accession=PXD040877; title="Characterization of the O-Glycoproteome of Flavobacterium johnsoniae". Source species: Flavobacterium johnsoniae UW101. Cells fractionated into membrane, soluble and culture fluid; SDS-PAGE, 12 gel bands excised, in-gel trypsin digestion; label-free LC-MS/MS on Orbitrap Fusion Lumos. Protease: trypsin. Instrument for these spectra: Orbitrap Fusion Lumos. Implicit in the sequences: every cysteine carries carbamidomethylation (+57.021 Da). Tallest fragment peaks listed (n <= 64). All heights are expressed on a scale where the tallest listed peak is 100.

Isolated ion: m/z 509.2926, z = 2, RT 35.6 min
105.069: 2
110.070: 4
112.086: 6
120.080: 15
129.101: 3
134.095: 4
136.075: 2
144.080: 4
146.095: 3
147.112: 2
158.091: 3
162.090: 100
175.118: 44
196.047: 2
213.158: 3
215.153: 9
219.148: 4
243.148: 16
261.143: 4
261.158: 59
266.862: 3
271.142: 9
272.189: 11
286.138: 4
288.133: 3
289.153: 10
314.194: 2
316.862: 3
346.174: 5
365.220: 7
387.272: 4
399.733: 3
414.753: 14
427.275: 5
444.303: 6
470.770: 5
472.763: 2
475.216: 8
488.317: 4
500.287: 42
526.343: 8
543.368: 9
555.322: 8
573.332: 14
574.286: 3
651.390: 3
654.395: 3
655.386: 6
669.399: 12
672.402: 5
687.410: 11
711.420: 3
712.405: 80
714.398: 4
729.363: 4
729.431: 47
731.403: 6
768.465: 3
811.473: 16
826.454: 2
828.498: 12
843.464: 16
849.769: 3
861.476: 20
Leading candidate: [+42.0106]-FVGEVLRR [85%] or something else [15%]
PTMs: acetylation on the N-terminus | Theoretical neutral mass: 1016.5767 Da | Precursor mass error: -6.0 ppm | Explained intensity: 75% | Bond coverage: 6 of 7 | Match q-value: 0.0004 | From protein: Large ribosomal subunit protein uL6 (rplF, A5FN06) | Protein positions: 167-174 | Taxon: Flavobacterium johnsoniae
Ion assignments: imm(R-NH3) 112.09, imm(F) 120.08, y1-NH3 158.09, a1 162.09, y1 175.12, int. VL 213.16, a2 261.16, b2-H2O 271.14, y4^2 272.19, int. VGE 286.14, b2 289.15, y2-NH3 314.19, b3 346.17, y6^2 365.22, y7^2 414.75, y3-NH3 427.28, y3 444.30, b4 475.22, precursor-H2O^2 500.29, y4-NH3 526.34, y4 543.37, b5 574.29, y5-H2O 654.40, y5-NH3 655.39, y6-H2O 711.42, y6-NH3 712.41, y6 729.43, y7-NH3 811.47, y7 828.50, b7 843.46